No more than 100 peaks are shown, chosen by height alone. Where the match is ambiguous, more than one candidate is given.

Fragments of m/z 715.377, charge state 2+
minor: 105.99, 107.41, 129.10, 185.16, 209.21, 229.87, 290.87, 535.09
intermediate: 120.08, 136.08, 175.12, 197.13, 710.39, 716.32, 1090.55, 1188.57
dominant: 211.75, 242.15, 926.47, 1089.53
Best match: GAIVYSEFIGAFR
Match confidence: highly likely, 90%
Modifications: none
Elemental formula: C68H100N16O18
Monoisotopic mass: 1428.7402 Da
Bonds covered: 5 of 12
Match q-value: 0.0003
Source protein: Uncharacterized acyl--CoA ligase YtcI (ytcI, C0SPB0)
Stretches of unproven order: G1-I3, S6-E7, F8-F12
Assignments:
* 175.12 = y1
* 710.39 = y6
* 926.47 = y8
* 1089.53 = y9
* 242.15 = b3
* 1090.55 = b11-H2O
* 120.08 = F immonium
* 136.08 = Y immonium

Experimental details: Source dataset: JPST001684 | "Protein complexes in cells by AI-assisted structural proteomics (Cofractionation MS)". Biological source: Bacillus subtilis subsp. subtilis str. 168. Conditions of this sample: strain: 168. The protein sample was treated with trypsin for digestion. Acquisition instrument: Q Exactive.